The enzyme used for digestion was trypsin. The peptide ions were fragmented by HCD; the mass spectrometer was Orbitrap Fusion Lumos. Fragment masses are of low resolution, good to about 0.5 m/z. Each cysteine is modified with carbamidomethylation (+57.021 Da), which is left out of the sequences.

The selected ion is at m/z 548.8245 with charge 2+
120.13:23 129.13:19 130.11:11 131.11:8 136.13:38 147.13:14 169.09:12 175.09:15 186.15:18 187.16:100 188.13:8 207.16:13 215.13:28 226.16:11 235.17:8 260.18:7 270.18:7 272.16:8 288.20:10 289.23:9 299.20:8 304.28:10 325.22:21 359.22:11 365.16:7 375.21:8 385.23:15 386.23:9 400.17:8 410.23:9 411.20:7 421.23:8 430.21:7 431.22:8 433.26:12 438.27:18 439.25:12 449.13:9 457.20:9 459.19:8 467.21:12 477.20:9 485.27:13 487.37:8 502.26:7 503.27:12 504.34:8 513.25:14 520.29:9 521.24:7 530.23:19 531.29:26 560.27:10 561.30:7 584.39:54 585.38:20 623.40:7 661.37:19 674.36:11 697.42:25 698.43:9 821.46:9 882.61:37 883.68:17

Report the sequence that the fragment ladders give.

The 2+ precursor ion, m/z 548.8245, has neutral mass 1095.634 Da.

y ions in order from the C-terminus, measured from water plus a proton (19.018):
y1 147.13: +128.11 = K/Q
y2 260.18: +113.05 = L/I
y3 359.22: +99.04 = V
y4 487.37: +128.15 = K/Q
y5 584.39: +97.02 = P
y6 697.42: +113.03 = L/I
y8 882.61: +185.19 = tentatively A + N, or G + K/Q, order unknown
Remainder from the last y ion to MH+: 214.03 = tentatively D + V, or L/I + T, order unknown

Start at 1.007 (a proton) and follow the b series from the N-terminus:
b2 215.13: +214.12 = tentatively D + V, or L/I + T, order unknown
b3 272.16: +57.03 = G
b4 400.17: +128.01 = K/Q
b5 513.25: +113.08 = L/I

Sequence with mass gaps: [214.12 Da]G(K/Q)LP(K/Q)VL(K/Q). I and L are not distinguished.

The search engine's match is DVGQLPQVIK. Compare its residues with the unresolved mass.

Gap 214.12 -> DV (214.095)
Peptide mass: 1095.629 Da (calculated).

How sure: 99%
Fragment assignments: y1-H2O at 129.13 | y1 at 147.13 | a2 at 187.16 | b2 at 215.13 | y2 at 260.18 | b3 at 272.16 | y3 at 359.22 | b4 at 400.17 | a5 at 485.27 | y4 at 487.37 | b5 at 513.25 | y5 at 584.39 | y5+i at 585.38 | y6 at 697.42 | y6+i at 698.43 | y8 at 882.61 | y8+i at 883.68